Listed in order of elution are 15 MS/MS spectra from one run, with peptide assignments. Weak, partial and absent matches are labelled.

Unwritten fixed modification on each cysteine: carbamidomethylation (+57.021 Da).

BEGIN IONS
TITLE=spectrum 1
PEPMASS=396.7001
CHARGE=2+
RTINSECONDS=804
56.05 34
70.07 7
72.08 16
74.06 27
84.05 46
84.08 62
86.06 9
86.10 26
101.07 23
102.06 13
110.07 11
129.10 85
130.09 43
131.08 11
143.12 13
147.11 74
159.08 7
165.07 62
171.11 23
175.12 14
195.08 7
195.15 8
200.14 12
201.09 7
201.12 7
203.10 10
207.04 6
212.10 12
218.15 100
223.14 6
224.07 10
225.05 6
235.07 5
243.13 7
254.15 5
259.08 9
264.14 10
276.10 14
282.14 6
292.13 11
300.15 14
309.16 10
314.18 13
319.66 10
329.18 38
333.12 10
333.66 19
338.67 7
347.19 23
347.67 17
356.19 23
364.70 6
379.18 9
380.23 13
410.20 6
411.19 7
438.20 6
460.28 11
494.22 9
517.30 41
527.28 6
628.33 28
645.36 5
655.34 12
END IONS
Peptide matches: {"M[+15.9949]QGLEAK": "90%"}
Intensity explained: 57%
Protein match: Putative tricarboxylate transport protein, mitochondrial (K11H3.3, P34519)
Neutral mass: 791.386 Da
Peak assignments:
ion	m/z
y2	218.15
y1-H2O	129.10
y1	147.11
imm K-NH3	84.08
imm E-H2O	84.05
y1-NH3	130.09
y5	517.30
y3-H2O	329.18
y6-NH3	628.33
imm L/I	86.10
imm Q	101.07
internal GLE	300.15
b2	276.10
imm E	102.06
y2-H2O	200.14
b2-CH4SO	212.10
y4	460.28
b3	333.12
b2-NH3	259.08
y2-NH3	201.12
prec-CH4SO(2+)	364.70
internal GLE-H2O	282.14
y6	645.36

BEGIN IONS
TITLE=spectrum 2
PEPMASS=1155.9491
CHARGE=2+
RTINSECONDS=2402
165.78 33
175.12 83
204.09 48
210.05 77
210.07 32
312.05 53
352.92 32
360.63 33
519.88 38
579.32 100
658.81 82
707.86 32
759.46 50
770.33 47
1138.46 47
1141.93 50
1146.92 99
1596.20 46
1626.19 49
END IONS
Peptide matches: unknown
Neutral mass: 2309.884 Da

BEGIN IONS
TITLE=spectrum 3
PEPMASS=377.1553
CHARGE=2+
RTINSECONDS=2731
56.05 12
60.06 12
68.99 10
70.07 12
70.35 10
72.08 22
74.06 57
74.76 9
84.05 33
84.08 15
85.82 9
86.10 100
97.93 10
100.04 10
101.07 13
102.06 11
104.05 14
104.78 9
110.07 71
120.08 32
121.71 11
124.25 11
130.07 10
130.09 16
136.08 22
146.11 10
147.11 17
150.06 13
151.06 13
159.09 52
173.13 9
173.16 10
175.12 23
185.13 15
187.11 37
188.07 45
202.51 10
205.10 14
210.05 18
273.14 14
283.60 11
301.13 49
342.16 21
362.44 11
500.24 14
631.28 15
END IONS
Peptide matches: unidentified
Neutral mass: 752.296 Da

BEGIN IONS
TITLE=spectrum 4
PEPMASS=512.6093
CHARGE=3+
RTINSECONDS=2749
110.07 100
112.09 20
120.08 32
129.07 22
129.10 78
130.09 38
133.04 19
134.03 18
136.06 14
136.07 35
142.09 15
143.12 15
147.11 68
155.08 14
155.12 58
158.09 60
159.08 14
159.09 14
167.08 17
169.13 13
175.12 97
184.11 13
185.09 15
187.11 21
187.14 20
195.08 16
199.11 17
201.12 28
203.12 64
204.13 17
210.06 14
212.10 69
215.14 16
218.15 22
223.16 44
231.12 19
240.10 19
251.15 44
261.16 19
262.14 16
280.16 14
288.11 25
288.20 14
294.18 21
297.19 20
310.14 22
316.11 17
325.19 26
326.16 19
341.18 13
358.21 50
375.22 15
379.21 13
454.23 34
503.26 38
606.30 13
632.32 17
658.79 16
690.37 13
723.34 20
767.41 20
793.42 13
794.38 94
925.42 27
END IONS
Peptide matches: not identified
Neutral mass: 1534.806 Da

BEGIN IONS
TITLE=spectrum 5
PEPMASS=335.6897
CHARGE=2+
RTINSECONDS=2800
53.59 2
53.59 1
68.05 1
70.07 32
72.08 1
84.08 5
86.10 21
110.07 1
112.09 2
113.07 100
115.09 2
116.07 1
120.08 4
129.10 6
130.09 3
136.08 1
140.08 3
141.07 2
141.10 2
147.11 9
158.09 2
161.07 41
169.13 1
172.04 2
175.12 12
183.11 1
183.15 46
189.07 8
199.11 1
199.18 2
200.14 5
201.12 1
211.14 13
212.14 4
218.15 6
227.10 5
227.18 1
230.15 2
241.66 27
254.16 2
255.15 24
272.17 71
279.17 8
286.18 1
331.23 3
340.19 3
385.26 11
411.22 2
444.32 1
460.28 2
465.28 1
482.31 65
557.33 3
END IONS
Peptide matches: no peptide assigned
Neutral mass: 669.365 Da

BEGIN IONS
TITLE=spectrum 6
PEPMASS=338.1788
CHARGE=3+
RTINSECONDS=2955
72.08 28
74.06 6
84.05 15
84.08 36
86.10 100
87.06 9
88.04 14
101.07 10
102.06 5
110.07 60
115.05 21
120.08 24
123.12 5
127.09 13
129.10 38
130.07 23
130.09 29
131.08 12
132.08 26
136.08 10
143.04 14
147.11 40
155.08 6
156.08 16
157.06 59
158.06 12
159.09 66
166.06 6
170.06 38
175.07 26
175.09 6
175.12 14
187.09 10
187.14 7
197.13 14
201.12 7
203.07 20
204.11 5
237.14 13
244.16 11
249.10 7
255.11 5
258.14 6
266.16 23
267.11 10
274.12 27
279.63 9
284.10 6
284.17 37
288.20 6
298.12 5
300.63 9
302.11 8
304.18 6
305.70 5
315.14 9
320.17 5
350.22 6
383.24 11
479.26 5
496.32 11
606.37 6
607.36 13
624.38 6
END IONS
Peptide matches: {"SDWQLVHK": "95%"}
Intensity explained: 59%
Protein match: Mitochondrial Ribosomal Protein, Small (mrps-34, Q21601)
Neutral mass: 1011.515 Da
Peak assignments:
ion	m/z
imm L/I	86.10
imm W	159.09
imm H	110.07
y1	147.11
y1-H2O	129.10
y2	284.17
imm K-NH3	84.08
y1-NH3	130.09
imm V	72.08
internal DW-CO	274.12
a2	175.07
y2-H2O	266.16
b2	203.07
imm Q-NH3	84.05
imm D	88.04
y5-NH3	607.36
internal VH	237.14
y3	383.24
y4	496.32
imm Q	101.07
internal WQ	315.14
internal DW	302.11
internal LVH	350.22
y1(2+)	74.06
y5-NH3(2+)	304.18
y5	624.38

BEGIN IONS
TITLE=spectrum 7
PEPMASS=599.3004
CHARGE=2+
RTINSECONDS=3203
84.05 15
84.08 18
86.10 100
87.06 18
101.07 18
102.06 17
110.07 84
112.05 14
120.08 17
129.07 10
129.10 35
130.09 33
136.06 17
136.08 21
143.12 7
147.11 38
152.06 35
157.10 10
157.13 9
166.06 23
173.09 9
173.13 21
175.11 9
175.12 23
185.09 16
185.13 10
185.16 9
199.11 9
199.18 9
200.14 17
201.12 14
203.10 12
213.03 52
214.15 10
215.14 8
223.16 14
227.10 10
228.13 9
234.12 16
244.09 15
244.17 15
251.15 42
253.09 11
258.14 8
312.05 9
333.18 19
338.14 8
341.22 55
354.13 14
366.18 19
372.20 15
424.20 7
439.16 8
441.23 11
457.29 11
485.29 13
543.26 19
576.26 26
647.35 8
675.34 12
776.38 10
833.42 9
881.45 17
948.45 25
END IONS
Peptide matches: {"TTNPEWQPPK": "80%"}
Neutral mass: 1196.586 Da
Peak assignments:
ion	m/z
y3	341.22
y1	147.11
y1-H2O	129.10
y1-NH3	130.09
imm K-NH3	84.08
imm Q	101.07
imm N	87.06
imm E	102.06
y7	881.45
b2-H2O	185.09
imm E-H2O	84.05
y2	244.17
b2	203.10
y7(2+)	441.23
a2	175.11
Probably mixed in: IHDADMLVER (2+), giving b2 251.15, b3 366.18, y5 647.35, y7 833.42, y8 948.45

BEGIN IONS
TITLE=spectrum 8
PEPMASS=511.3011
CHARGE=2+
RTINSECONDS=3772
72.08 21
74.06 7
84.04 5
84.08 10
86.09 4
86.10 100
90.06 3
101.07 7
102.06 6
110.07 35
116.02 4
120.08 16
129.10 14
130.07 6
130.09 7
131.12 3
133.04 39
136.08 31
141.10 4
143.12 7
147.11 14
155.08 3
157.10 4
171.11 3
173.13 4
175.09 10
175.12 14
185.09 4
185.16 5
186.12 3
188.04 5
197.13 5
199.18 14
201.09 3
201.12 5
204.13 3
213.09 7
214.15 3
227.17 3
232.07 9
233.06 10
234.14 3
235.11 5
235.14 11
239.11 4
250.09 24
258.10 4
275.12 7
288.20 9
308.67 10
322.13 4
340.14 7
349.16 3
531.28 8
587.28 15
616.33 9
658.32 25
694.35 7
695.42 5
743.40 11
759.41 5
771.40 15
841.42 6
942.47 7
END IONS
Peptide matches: none found
Neutral mass: 1020.588 Da

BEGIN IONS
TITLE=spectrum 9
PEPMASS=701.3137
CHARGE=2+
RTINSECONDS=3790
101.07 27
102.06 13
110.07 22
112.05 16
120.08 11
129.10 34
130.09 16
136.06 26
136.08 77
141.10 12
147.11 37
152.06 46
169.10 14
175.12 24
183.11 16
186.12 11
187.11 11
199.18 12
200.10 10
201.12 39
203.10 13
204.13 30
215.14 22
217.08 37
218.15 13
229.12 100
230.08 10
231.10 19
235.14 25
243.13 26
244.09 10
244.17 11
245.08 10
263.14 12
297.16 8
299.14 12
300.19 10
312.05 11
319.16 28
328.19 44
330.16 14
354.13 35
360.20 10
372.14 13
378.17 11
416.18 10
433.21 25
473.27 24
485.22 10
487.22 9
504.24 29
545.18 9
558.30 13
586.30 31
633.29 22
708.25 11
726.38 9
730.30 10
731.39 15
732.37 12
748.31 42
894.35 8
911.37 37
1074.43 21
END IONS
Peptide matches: no reliable match
Neutral mass: 1400.613 Da

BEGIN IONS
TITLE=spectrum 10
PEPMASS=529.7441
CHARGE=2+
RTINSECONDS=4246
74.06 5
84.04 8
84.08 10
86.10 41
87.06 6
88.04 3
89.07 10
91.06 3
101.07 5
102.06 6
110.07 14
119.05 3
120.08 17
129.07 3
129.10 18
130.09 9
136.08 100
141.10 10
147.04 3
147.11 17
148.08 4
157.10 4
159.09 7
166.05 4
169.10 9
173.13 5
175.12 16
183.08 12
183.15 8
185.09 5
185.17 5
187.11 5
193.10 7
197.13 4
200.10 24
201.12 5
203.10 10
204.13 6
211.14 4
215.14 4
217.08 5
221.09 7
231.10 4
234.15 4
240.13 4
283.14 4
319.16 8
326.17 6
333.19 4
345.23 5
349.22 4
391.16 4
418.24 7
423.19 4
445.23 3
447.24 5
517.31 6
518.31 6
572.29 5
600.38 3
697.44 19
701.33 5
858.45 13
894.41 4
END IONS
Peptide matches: unassigned
Neutral mass: 1057.474 Da

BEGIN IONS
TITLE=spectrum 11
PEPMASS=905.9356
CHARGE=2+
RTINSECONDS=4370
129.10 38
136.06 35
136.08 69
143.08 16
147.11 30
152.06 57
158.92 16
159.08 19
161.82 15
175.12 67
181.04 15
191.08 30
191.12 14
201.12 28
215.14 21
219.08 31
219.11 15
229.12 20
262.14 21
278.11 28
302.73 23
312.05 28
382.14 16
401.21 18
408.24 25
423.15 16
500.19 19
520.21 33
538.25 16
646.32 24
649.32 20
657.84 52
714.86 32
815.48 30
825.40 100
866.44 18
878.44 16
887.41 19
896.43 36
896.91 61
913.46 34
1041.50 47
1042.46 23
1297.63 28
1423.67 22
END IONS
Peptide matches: unidentified
Neutral mass: 1809.857 Da

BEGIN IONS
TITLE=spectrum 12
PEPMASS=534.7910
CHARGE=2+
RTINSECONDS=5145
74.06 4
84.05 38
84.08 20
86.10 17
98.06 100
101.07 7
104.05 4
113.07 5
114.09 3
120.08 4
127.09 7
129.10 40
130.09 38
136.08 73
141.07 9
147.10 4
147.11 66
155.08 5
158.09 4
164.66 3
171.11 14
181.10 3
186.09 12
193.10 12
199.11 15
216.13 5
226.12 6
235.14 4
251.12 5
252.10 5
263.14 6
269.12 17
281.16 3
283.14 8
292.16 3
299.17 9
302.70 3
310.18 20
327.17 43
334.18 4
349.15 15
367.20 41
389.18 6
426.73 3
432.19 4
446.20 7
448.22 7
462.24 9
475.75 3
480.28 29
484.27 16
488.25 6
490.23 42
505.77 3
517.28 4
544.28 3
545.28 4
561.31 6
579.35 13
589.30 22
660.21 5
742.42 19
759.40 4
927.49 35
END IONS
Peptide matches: none found
Neutral mass: 1067.567 Da

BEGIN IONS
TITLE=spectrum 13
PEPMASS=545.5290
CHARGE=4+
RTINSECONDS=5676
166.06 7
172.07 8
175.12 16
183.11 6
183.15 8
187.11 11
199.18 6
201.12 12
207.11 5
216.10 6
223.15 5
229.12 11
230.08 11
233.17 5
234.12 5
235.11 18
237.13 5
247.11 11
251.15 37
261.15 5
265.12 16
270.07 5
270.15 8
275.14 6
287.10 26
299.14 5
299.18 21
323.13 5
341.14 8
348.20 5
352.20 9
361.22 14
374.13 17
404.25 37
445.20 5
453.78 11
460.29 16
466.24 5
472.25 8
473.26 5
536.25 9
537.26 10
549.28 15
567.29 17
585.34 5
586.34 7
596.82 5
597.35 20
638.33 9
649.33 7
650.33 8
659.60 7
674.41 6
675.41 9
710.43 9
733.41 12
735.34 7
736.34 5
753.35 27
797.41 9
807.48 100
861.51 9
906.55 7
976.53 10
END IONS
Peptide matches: none found
Neutral mass: 2178.087 Da

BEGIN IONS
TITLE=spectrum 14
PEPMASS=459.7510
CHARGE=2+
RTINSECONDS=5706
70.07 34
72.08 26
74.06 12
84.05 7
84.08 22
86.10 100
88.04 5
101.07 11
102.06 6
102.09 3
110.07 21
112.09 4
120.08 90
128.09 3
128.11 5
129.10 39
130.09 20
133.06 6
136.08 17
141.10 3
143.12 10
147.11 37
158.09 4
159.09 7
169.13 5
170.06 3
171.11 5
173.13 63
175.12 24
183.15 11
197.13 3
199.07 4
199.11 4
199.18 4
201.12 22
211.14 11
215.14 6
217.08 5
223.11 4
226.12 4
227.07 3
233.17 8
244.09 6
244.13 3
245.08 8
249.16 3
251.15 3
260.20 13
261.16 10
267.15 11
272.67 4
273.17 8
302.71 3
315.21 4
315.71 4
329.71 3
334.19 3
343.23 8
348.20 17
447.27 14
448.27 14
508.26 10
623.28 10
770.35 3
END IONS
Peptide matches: no confident match
Neutral mass: 917.487 Da

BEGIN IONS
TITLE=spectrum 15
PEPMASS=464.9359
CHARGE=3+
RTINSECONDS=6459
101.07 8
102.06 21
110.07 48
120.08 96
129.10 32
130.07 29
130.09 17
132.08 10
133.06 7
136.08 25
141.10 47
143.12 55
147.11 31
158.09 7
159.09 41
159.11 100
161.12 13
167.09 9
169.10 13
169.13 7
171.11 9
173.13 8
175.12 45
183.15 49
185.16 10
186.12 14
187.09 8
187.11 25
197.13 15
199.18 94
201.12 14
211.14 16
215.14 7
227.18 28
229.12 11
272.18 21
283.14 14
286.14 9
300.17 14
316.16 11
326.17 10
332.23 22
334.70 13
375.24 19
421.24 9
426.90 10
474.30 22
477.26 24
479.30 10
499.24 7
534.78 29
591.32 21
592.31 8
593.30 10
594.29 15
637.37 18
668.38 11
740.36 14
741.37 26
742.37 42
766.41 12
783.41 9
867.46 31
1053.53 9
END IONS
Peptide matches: none found
Neutral mass: 1391.786 Da

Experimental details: The study covers Caenorhabditis elegans and Homo sapiens. The peptides result from digestion with trypsin. Fragmentation: HCD; instrument: Q Exactive HF.